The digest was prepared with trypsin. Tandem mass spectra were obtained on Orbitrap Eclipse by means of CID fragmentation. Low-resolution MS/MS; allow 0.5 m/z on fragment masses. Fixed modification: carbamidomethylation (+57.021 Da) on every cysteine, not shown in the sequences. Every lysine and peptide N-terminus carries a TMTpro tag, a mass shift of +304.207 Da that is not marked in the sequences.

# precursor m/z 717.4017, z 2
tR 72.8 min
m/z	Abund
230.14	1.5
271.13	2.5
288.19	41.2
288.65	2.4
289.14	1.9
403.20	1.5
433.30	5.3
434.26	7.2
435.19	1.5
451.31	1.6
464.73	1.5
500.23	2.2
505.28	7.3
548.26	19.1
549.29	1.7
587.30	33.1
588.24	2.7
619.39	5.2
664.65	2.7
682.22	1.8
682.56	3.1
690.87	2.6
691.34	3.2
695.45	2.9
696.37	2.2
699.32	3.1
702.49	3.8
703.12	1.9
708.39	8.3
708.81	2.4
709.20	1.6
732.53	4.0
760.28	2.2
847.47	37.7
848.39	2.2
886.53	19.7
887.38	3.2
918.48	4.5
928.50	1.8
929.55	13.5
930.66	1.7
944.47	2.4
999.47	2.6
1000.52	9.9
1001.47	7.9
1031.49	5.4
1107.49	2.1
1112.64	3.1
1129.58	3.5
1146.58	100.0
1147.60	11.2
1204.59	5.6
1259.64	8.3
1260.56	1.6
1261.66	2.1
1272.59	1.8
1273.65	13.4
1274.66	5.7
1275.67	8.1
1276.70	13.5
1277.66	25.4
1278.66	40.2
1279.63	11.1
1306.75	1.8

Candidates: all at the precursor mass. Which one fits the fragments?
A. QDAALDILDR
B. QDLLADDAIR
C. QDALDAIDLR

QDALDAIDLR (C). The counts of b and y ions that match are 10 for A, 7 for B and 15 for C.

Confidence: high, 99%
Assigned peaks: b8 = 1146.58, y2 = 288.19, b5 = 847.47, y5 = 587.30, y8 = 886.53, b2 = 548.26, b8 isotope = 1147.60, b9 = 1259.64, parent-H2O++ = 708.39, b7 = 1031.49, b1 = 433.30, b3 = 619.39, b6 = 918.48, b4 = 732.53, y6 = 702.49, b8-NH3 = 1129.58, y8 isotope = 887.38, y5 isotope = 588.24, y2-NH3 = 271.13, b5 isotope = 848.39, b2 isotope = 549.29, b9 isotope = 1260.56, y3 = 403.20